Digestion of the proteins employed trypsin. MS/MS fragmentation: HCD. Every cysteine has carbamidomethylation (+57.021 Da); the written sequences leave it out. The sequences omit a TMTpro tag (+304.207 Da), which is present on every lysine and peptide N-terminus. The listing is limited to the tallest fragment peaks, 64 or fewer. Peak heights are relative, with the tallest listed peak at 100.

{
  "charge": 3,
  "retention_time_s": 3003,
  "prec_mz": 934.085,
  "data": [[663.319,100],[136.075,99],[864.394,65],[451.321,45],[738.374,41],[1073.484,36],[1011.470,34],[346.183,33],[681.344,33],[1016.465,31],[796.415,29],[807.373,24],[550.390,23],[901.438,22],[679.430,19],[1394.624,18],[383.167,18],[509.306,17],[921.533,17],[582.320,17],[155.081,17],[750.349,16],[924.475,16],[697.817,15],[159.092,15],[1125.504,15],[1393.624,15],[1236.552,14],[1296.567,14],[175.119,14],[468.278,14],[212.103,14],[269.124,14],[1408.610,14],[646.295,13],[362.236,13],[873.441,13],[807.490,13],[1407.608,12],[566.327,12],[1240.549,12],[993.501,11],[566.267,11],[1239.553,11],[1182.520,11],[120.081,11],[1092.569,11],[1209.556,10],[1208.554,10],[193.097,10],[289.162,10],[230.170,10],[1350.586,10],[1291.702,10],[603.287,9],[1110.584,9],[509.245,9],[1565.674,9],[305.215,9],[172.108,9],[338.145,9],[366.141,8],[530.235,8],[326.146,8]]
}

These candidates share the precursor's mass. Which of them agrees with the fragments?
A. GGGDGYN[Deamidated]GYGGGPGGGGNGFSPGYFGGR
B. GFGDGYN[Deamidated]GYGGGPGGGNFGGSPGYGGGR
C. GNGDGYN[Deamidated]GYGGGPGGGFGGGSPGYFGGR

Option: B; peptide: GFGDGYN[Deamidated]GYGGGPGGGNFGGSPGYGGGR. Matched b and y fragment ions: 3 for A, 26 for B and 4 for C.

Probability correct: 99%
Assignments:
y1 175.119
y3 289.162
y4 346.183
y5 509.245
y6 566.267
y7 663.319
y8 750.349
y9 807.373
y10 864.394
y11 1011.470
y12 1125.504
y13 1182.520
y14 1239.553
y15 1296.567
y16 1393.624
b1 362.236
b2 509.306
b3 566.327
b4 681.344
b5 738.374
b6 901.438
b7 1016.465
b8 1073.484
b9 1236.552
b11 1350.586
b12 1407.608
y7-NH3 646.295
a6 873.441
a9 1208.554
internal-GP 155.081
internal-GGP 212.103
internal-GGGP 269.124
internal-PGGGN 383.167
internal-PGGGNF 530.235
immonium F 120.081
immonium Y 136.075
cleaved tag 305.215
a9+i 1209.556
y14+i 1240.549
y16+i 1394.624
b12+i 1408.610